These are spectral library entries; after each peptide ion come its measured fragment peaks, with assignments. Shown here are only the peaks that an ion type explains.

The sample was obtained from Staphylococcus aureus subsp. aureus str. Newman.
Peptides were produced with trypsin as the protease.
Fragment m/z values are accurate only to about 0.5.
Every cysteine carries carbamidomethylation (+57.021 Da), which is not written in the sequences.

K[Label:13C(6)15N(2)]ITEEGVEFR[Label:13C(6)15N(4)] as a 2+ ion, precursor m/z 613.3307
185.05 2 y1
250.13 5 b2
332.20 29 y2
461.31 8 y3
480.40 3 b4
560.40 5 y4
591.37 6 b5-H2O
604.18 67 precursor-H2O 2+
746.44 29 y6
747.63 17 y6 M+1
765.46 4 b7
875.46 21 y7
876.58 9 y7 M+1
894.45 26 b8
895.56 3 b8 M+1
958.50 5 y8-H2O
976.53 100 y8
977.49 11 y8 M+1
1041.64 3 b9
1089.60 39 y9
1090.69 7 y9 M+1
ID confidence: 99%